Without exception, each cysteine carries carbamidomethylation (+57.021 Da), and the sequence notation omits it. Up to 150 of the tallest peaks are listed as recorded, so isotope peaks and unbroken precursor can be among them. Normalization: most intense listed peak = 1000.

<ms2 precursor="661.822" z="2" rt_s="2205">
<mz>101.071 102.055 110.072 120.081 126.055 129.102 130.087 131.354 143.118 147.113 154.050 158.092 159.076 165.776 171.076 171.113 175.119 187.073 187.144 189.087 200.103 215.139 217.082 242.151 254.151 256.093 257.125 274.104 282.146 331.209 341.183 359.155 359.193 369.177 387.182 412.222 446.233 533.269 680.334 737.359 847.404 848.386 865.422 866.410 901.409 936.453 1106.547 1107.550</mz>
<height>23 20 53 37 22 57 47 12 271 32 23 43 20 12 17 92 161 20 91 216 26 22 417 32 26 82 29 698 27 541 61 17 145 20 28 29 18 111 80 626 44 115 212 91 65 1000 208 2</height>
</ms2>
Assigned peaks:
  101.07 imm Q
  102.06 imm E
  120.08 imm F
  143.12 internal GI-CO
  158.09 y(1)-NH3
  159.08 internal EG-CO
  171.11 internal GI
  175.12 y(1)
  187.07 internal EG
  189.09 a(2)
  200.10 internal AQ
  217.08 b(2)
  242.15 internal GIA
  256.09 b(3)-H2O
  257.13 internal AQG
  274.10 b(3)
  331.21 y(3)
  359.16 internal SDGV
  446.23 y(4)
  533.27 y(5)
  680.33 y(6)
  737.36 y(7)
  847.40 y(8)-H2O
  848.39 y(8)-NH3
  865.42 y(8)
  936.45 y(9)
Rank 1: SEGIAQGFSDGVR 0.99
Calculated monoisotopic mass: 1321.6262 Da; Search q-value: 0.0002; Precursor neutral mass: 1321.629 Da; Order not shown by the fragments: S1-E2, G11-V12

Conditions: Digestion of the proteins employed trypsin. These spectra were measured on Q Exactive.